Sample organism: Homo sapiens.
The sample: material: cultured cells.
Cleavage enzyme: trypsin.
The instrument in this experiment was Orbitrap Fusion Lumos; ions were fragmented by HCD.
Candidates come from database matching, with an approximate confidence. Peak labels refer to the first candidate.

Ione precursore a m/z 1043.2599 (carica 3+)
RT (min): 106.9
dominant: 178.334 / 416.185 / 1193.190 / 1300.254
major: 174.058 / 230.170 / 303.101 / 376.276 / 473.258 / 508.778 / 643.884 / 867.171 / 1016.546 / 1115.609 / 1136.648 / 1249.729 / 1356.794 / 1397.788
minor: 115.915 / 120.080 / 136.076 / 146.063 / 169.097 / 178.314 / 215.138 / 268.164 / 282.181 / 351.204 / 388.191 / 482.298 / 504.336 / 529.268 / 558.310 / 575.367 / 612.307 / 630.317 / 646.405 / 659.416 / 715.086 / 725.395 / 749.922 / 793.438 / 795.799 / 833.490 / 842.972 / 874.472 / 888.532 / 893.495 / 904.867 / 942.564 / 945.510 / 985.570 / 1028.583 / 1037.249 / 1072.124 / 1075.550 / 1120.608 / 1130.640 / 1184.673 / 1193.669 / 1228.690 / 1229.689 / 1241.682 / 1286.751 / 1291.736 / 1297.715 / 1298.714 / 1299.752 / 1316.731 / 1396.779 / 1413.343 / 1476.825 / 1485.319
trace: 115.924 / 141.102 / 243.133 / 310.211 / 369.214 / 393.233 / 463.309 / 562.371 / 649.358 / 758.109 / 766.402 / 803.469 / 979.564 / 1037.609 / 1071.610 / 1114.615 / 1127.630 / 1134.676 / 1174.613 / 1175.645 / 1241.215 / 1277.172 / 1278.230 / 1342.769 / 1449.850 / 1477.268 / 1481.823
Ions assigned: 1300.254 y19^2; 1193.190 y17^2; 416.185 b3; 303.101 b2; 230.170 tag ion; 643.884 y9^2; 1249.729 y18^2; 1136.648 y16^2; 174.058 b1; 376.276 y1; 1356.794 y20^2; 749.922 y11^2; 893.495 y14^2; 985.570 y22^3; 1072.124 y15^2; 612.307 b5-H2O; 793.438 y12^2; 1037.249 precursor-H2O^3; 942.564 y21^3; 904.867 y20^3; 146.063 a1; 888.532 y6; 646.405 y4; 529.268 b4; 630.317 b5; 1241.682 b19^2; 388.191 a3; 215.138 int(IT); 842.972 y13^2; 1184.673 y17-NH3^2; 1413.343 y21^2; 1120.608 b17^2; 1286.751 y9; 725.395 b6-H2O; 504.336 y2; 1291.736 y19-NH3^2; 575.367 y3; 1342.769 b9; 1241.215 y18-NH3^2; 1481.823 y11-NH3; 1127.630 y16-H2O^2; 243.133 int(EL)
Peptide call: (+42.01)-MELITILEK(+229.16)TVSPDRLELEAAQK(+229.16), 99%
Modified residues: acetylation on the N-terminus, a TMT 6/10/11-plex tag on K9 and a TMT 6/10/11-plex tag on K23
Elemental formula: C133[13C]8H241N31[15N]2O43S
Monoisotopic mass: 3126.7616 Da
Share of listed intensity explained: 53%
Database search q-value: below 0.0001
From protein: Importin subunit beta-1 (KPNB1, Q14974)
Protein positions: 1-23
Species: Homo sapiens
Neutral mass: 3126.758 Da
Stretches of unproven order: P13-D14, R15-E17, L18-E19
Probably co-isolated: (+229.16)-IEVSTDAAVLSVPAVTLVA/2 at m/z 1042.61, with 874.472 b6; 945.510 b7; 1016.546 b8; 1115.609 b9; 1228.690 b10